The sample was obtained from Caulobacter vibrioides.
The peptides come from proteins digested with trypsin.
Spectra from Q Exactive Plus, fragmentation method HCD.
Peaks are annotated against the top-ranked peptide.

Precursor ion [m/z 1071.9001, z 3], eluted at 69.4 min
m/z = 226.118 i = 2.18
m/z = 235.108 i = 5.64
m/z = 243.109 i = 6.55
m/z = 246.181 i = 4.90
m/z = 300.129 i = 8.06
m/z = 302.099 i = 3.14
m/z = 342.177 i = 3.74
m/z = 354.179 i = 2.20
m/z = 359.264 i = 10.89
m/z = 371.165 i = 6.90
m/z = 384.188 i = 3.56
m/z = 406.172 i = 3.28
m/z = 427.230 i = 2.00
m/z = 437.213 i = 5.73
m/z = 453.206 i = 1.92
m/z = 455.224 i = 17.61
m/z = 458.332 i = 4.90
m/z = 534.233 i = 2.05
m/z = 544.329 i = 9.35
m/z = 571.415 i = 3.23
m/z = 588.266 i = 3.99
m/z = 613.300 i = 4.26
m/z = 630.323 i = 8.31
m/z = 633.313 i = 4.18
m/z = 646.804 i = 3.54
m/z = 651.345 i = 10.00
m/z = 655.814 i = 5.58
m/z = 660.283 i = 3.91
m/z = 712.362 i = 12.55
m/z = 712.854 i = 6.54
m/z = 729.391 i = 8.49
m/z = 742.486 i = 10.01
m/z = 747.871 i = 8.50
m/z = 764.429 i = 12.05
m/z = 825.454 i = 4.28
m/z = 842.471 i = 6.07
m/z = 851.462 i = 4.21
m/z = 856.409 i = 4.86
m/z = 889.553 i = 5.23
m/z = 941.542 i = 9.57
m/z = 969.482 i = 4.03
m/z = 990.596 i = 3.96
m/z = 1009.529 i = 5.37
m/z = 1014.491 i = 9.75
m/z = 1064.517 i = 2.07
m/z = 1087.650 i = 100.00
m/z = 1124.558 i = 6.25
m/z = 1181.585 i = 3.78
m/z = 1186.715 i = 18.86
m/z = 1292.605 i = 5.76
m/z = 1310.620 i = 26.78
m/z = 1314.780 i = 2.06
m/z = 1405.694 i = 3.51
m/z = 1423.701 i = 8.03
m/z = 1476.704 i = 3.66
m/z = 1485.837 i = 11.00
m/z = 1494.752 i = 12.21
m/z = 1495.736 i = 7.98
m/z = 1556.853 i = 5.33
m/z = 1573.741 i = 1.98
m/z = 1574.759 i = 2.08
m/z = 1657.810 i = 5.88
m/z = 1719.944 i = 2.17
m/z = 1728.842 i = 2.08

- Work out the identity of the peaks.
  [(246.181, "y2"), (359.264, "y3"), (458.332, "y4"), (571.415, "y5"), (742.486, "y7"), (889.553, "y8"), (990.596, "y9"), (1087.650, "y10"), (544.329, "y10(2+)"), (1186.715, "y11"), (1314.780, "y12"), (1485.837, "y14"), (1719.944, "y16"), (354.179, "b4"), (455.224, "b5"), (651.345, "b7"), (764.429, "b8"), (851.462, "b9"), (1009.529, "b11"), (1124.558, "b12"), (1181.585, "b13"), (1310.620, "b14"), (1423.701, "b15"), (1494.752, "b16"), (1657.810, "b17"), (1728.842, "b18"), (437.213, "b5-H2O"), (1292.605, "b14-H2O"), (1405.694, "b15-H2O"), (427.230, "a5"), (226.118, "internal PQ"), (235.108, "internal AY"), (243.109, "internal NQ"), (300.129, "internal GNQ"), (302.099, "internal DGE"), (342.177, "internal NQV"), (371.165, "internal AGNQ"), (384.188, "internal PQGT"), (406.172, "internal YAGN"), (630.323, "internal PTFGNL")]

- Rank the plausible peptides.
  {"APQGTPVLSSADGEIAYAGNQVPTFGNLVLVK": "good, 95%"}

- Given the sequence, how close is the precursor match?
  Theoretical m/z 1071.8979; mass error +2.1 ppm.

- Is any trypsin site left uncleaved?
  No missed sites.